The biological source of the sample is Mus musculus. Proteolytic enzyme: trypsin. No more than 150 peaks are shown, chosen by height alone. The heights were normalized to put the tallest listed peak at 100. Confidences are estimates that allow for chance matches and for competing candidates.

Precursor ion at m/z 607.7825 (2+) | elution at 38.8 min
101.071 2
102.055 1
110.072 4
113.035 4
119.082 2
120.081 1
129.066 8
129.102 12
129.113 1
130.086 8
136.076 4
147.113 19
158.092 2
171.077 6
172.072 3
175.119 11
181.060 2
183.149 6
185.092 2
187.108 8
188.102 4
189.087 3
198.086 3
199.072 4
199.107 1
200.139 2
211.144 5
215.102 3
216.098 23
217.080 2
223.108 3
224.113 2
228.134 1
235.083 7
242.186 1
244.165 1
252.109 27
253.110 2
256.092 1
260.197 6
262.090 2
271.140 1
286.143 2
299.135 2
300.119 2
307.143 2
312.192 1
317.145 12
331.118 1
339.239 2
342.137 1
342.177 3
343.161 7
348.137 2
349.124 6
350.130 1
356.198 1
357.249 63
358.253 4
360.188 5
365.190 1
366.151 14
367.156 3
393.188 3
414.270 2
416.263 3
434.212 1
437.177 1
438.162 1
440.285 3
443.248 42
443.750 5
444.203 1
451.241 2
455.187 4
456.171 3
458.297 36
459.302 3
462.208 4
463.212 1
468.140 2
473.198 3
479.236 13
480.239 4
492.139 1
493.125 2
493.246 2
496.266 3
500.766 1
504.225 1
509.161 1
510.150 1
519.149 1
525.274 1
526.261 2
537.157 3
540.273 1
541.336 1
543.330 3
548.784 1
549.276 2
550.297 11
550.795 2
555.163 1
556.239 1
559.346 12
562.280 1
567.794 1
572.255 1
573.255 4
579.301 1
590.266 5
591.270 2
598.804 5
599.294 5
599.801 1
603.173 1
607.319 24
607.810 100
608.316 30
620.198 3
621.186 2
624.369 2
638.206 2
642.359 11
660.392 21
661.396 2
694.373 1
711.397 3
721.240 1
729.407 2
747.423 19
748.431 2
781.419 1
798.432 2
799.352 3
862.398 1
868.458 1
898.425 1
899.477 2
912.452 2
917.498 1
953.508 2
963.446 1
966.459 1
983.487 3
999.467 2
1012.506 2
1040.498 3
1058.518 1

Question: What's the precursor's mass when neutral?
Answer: Computed: 1213.550 Da. Method: (m/z − 1.00728) × 2.

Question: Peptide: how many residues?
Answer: Length: 11 residues.

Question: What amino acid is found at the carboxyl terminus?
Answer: K, lysine.

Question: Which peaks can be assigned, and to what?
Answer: 147.113 y1, 260.197 y2, 357.249 y3, 458.297 y4, 559.346 y5, 660.392 y6, 747.423 y7, 898.425 y8, 999.467 y9, 216.098 b2, 317.145 b3, 468.140 b4, 129.102 y1-H2O, 130.086 y1-NH3, 242.186 y2-H2O, 339.239 y3-H2O, 440.285 y4-H2O, 541.336 y5-H2O, 729.407 y7-H2O, 198.086 b2-H2O, 199.072 b2-NH3, 299.135 b3-H2O, 300.119 b3-NH3, 537.157 b5-H2O, 638.206 b6-H2O, 188.102 a2, 171.077 int. ST-H2O, 183.149 int. PL-CO, 189.087 int. ST, 199.107 int. TP, 211.144 int. PL, 312.192 int. TPL, 358.253 y3 13C, 459.302 y4 13C, 661.396 y6 13C, 748.431 y7 13C

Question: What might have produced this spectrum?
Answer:
- TNTC[+47.9847]STTTPLK	90%

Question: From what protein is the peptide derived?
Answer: EP1 (Lypd8l, Q6YI28), residues 135 to 145.

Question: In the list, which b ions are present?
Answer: b2, b3 and b4.

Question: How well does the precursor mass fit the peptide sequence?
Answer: The theoretical value, m/z 607.7821, yields a relative error of +0.7 ppm.